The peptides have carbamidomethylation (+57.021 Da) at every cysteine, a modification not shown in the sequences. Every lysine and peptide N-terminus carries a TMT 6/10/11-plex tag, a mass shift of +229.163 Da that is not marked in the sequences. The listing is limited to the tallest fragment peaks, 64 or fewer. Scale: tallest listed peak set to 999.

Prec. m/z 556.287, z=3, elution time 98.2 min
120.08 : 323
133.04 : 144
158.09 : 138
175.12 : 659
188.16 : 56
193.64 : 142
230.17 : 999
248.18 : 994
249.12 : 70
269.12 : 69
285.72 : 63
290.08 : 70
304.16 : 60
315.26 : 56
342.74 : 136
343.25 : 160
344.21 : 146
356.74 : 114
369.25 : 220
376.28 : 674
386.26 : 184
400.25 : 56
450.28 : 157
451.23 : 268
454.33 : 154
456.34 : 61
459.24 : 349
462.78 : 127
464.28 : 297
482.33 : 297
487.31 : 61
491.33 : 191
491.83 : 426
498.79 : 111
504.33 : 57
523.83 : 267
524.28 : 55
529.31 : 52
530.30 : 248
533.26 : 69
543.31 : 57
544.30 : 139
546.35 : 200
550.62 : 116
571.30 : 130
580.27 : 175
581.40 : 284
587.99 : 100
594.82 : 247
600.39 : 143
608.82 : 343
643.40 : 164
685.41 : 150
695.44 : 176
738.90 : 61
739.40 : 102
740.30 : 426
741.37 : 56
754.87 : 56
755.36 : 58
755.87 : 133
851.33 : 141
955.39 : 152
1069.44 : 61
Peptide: RLVNSQCEFER - 99%
Calculated monoisotopic mass: 1665.8460 Da
Matched intensity: 44%
Organism: Homo sapiens
Observed mass: 1665.839 Da
Identified fragments: 120.08 [imm F], 133.04 [imm C(cam)], 158.09 [y1-NH3], 175.12 [y1], 193.64 [b1 2+], 230.17 [cleaved tag], 304.16 [y2], 356.74 [b4 2+], 400.25 [b5 2+], 451.23 [y3], 464.28 [b6 2+], 482.33 [b2-NH3], 544.30 [b7 2+], 550.62 [p-NH3 3+], 580.27 [y4], 581.40 [b3-NH3], 608.82 [b8 2+], 695.44 [b4-NH3], 740.30 [y5], 851.33 [y6-NH3], 955.39 [y7], 1069.44 [y8]

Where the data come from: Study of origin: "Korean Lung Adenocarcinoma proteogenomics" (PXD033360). The material is from Homo sapiens. Experimental condition: material: lung tissue; clinical group: never-smoker lung adenocarcinoma without EGFR or ALK alteration; extract: tryptic peptides, high-pH reversed-phase fraction, global proteome; fraction: 12. Proteins were proteolysed with trypsin. How were the spectra acquired? On Q Exactive, using HCD.